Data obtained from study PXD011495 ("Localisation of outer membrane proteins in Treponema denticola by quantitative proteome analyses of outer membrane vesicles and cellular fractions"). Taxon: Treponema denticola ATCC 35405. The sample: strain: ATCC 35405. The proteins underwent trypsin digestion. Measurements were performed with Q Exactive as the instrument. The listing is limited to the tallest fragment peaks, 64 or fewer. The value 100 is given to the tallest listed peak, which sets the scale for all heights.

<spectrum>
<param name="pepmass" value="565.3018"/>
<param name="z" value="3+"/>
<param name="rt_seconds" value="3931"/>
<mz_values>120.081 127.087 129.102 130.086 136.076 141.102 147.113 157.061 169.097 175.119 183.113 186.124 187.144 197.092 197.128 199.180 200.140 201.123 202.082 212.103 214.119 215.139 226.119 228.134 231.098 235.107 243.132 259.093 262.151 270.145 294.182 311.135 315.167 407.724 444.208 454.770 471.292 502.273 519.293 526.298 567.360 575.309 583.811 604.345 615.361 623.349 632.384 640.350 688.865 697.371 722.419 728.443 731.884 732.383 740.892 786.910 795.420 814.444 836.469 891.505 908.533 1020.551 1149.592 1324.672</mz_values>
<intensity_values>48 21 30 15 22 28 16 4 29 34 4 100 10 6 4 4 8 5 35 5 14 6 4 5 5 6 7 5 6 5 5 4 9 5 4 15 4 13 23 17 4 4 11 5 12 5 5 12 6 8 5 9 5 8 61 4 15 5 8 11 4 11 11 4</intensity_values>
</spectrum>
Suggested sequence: NVSNLEEYLISTRR
Conf.: near certain
Calculated mass: 1692.8795 Da | Bonds covered: 7 of 13 | Species: Treponema denticola | Precursor neutral mass: 1692.884 Da | Stretches of unproven order: N1-V2, Y8-L9, I10-R13
Ion assignments: 136.076 imm Y; 175.119 y1; 183.113 internal-IS-H2O; 186.124 a2; 197.092 b2-NH3; 200.140 internal-NL-CO; 201.123 internal-IS; 202.082 internal-SN; 214.119 b2; 215.139 internal-LE-CO; 228.134 internal-NL; 231.098 internal-EE-CO; 243.132 internal-LE; 259.093 internal-EE; 315.167 internal-SNL; 444.208 internal-SNLE; 454.770 y7^2; 502.273 y4-NH3; 583.811 y9^2; 615.361 y5-NH3; 632.384 y5; 640.350 y10^2; 688.865 y11-NH3^2; 697.371 y11^2; 728.443 y6-NH3; 731.884 y12-H2O^2; 732.383 y12-NH3^2; 740.892 y12^2; 891.505 y7-NH3; 908.533 y7; 1020.551 y8-NH3; 1149.592 y9-NH3